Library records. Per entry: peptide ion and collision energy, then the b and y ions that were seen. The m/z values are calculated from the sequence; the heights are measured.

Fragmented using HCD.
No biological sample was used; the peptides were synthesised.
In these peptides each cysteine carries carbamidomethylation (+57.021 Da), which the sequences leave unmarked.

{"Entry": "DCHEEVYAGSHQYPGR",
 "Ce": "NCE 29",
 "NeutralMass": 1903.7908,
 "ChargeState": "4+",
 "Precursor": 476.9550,
 "mz_array": [175.119,329.193,336.108,379.191,413.124,422.707,451.217,486.736,492.257,542.166,568.268,617.802,620.315,671.209,757.374,770.277,901.427,933.341,972.465],
 "intensity_array": [8,21,10,28,7,9,47,100,21,12,60,2,22,50,5,31,6,4,2],
 "annotation": ["y_1","y_3","b_5++","y_6++","b_3","y_7++","y_8++","y_9++","y_4","b_4","y_10++","y_11++","y_5","b_5","y_6","b_6","y_8","b_7","y_9"]}

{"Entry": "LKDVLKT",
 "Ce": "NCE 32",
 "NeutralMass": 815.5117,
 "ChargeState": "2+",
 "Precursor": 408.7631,
 "mz_array": [120.066,242.186,248.160,349.234,352.221,357.213,361.245,456.282,460.313,569.366,575.340,697.461,703.435],
 "intensity_array": [71,100,78,5,31,41,26,71,13,19,84,5,53],
 "annotation": ["y_1","b_2","y_2","b_6++","y_6++","b_3","y_3","b_4","y_4","b_5","y_5","b_6","y_6"]}

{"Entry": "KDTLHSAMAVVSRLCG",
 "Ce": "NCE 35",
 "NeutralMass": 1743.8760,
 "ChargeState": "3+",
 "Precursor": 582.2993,
 "mz_array": [173.092,236.070,244.129,298.164,341.680,346.181,349.154,377.198,395.716,442.718,458.261,478.237,505.255,527.771,592.287,595.320,644.318,682.352,691.356,753.389,790.424,861.461,884.429,955.467,992.502,1054.535,1063.539,1150.571],
 "intensity_array": [6,10,8,20,21,3,3,36,3,16,5,24,8,6,60,11,3,3,100,13,44,45,6,14,20,5,8,6],
 "annotation": ["b_3++","y_2","b_2","b_5++","b_6++","y_6++","y_3","b_7++","y_7++","b_8++","b_4","b_9++","y_4","b_10++","y_5","b_5","y_12++","b_6","y_6","b_7","y_7","y_8","b_8","b_9","y_9","b_10","y_10","y_11"]}

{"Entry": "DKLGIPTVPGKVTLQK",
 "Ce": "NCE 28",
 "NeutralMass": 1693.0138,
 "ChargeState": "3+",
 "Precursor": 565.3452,
 "mz_array": [147.113,244.129,275.171,312.689,357.213,358.737,363.213,388.255,412.747,414.235,435.774,485.308,489.303,527.319,535.832,584.358,588.372,640.900,669.411,716.466,725.419,725.953,773.488,824.488,870.541,969.609,1070.657,1167.710],
 "intensity_array": [8,24,2,3,16,1,4,1,2,4,100,6,4,35,1,92,6,6,40,2,22,46,7,18,62,2,2,4],
 "annotation": ["y_1","b_2","y_2","b_6++","b_3","y_6++","b_7++","y_3","b_8++","b_4","y_8++","y_9++","y_4","b_5","y_10++","y_11++","y_5","y_12++","y_13++","y_6","b_7","y_14++","y_7","b_8","y_8","y_9","y_10","y_11"]}

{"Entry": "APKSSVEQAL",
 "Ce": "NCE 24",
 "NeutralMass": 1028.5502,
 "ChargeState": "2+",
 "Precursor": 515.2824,
 "mz_array": [132.102,169.097,203.139,297.192,331.198,350.187,414.217,449.735,460.240,471.256,479.764,570.325,699.367,733.373,827.426,861.468,898.463],
 "intensity_array": [21,5,49,7,9,5,81,100,7,5,19,19,33,2,67,7,35],
 "annotation": ["y_1","b_2","y_2","b_3","y_3","b_7++","b_8++","b_9++","y_4","b_5","y_9++","b_6","b_7","y_7","b_8","y_8","b_9"]}

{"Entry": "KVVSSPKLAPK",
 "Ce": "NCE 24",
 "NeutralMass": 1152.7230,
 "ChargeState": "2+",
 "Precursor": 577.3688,
 "mz_array": [228.171,244.166,315.203,327.239,428.287,463.787,501.303,504.316,513.321,653.434,740.466,827.499,839.535,910.572,926.567,1025.635],
 "intensity_array": [22,47,8,14,5,21,6,7,66,15,17,48,7,39,100,36],
 "annotation": ["b_2","y_2","y_3","b_3","y_4","y_9++","b_5","b_10++","y_10++","y_6","y_7","y_8","b_8","b_9","y_9","y_10"]}

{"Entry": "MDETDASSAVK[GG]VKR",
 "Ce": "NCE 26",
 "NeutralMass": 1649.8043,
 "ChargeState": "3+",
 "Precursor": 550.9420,
 "mz_array": [175.119,247.075,303.214,376.117,402.282,451.283,477.165,494.799,530.317,587.831,592.192,638.354,644.420,702.876,743.489,760.389,814.526],
 "intensity_array": [3,22,1,6,1,2,2,7,11,23,1,41,3,65,2,100,2],
 "annotation": ["y_1","b_2","y_2","b_3","y_3","y_7++","b_4","y_8++","y_9++","y_10++","b_5","y_11++","y_4","y_12++","y_5","y_13++","y_6"]}

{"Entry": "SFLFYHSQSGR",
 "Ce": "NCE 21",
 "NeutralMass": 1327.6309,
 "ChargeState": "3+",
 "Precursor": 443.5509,
 "mz_array": [235.108,319.172,336.165,348.192,417.696,491.230,534.263,547.773,621.307,671.322,834.385],
 "intensity_array": [21,1,8,3,14,33,7,100,4,5,3],
 "annotation": ["b_2","y_3","y_6++","b_3","y_7++","y_8++","y_5","y_9++","y_10++","y_6","y_7"]}

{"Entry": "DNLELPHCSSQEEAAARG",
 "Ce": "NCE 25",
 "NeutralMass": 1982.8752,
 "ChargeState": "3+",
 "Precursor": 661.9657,
 "mz_array": [230.077,303.178,343.161,374.215,416.201,445.252,472.204,574.294,585.288,651.778,700.305,703.337,705.801,756.847,821.368,831.396,877.910,1005.460,1165.490],
 "intensity_array": [60,5,21,13,2,17,15,23,8,22,100,21,3,58,69,5,41,4,4],
 "annotation": ["b_2","y_3","b_3","y_4","y_8++","y_5","b_4","y_6","b_5","y_12++","y_13++","y_7","b_12++","y_14++","y_15++","y_8","y_16++","y_10","y_11"]}

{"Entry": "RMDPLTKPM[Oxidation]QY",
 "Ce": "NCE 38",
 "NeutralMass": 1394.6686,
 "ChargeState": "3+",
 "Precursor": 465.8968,
 "mz_array": [182.081,202.092,288.149,310.140,403.176,457.175,470.258,500.229,554.228,613.313,682.323,714.360,783.371,842.455],
 "intensity_array": [11,1,10,3,100,1,1,49,13,7,2,4,4,4],
 "annotation": ["y_1","b_3++","b_2","y_2","b_3","y_3","b_8++","b_4","y_4","b_5","y_5","b_6","y_6","b_7"]}

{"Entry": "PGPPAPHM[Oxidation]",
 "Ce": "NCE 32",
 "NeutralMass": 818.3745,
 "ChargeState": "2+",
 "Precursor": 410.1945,
 "mz_array": [155.081,166.053,252.134,284.631,303.112,333.157,400.165,420.224,517.277,568.255,665.308,722.329],
 "intensity_array": [59,38,14,20,25,44,100,18,7,70,13,15],
 "annotation": ["b_2","y_1","b_3","y_5++","y_2","y_6++","y_3","b_5","b_6","y_5","y_6","y_7"]}

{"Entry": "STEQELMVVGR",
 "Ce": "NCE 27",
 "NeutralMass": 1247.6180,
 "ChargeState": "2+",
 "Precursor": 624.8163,
 "mz_array": [175.119,189.087,232.140,318.130,331.209,430.277,446.188,466.255,530.776,561.318,575.231,674.402,688.315,803.444,819.355,918.424,931.503,1017.492,1060.546],
 "intensity_array": [12,26,60,10,59,61,11,6,7,100,20,87,12,86,8,7,65,2,40],
 "annotation": ["y_1","b_2","y_2","b_3","y_3","y_4","b_4","y_8++","y_9++","y_5","b_5","y_6","b_6","y_7","b_7","b_8","y_8","b_9","y_9"]}

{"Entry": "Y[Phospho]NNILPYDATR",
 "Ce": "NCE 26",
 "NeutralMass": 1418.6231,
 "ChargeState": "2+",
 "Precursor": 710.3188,
 "mz_array": [175.119,347.204,358.080,462.231,472.123,585.207,625.294,698.291,722.347,835.431,948.515,1062.558],
 "intensity_array": [2,3,20,2,15,38,2,9,100,52,9,8],
 "annotation": ["y_1","y_3","b_2","y_4","b_3","b_4","y_5","b_5","y_6","y_7","y_8","y_9"]}

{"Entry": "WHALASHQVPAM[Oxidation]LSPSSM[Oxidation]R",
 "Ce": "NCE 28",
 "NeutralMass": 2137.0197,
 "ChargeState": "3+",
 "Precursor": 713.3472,
 "mz_array": [175.119,297.139,324.146,395.183,402.201,466.230,470.715,508.267,515.765,554.760,564.291,579.304,593.271,599.809,604.294,666.336,668.323,673.327,680.303,729.869,736.853,773.385,780.369,793.387,803.395,815.887,872.429,907.948,908.944,931.453,940.423,1011.460,1030.522,1108.513,1207.581],
 "intensity_array": [4,4,80,22,5,87,4,5,67,100,4,5,45,11,9,5,4,20,33,9,4,9,5,18,7,9,18,75,27,16,11,7,55,71,9],
 "annotation": ["y_1","y_5++","b_2","b_3","b_7++","b_8++","y_8++","b_4","b_9++","y_10++","b_10++","b_5","y_5","b_11++","y_11++","b_6","y_12++","b_12++","y_6","b_13++","y_13++","b_14++","y_14++","y_7","b_7","y_15++","y_16++","y_17++","b_17++","b_8","y_8","y_9","b_9","y_10","y_11"]}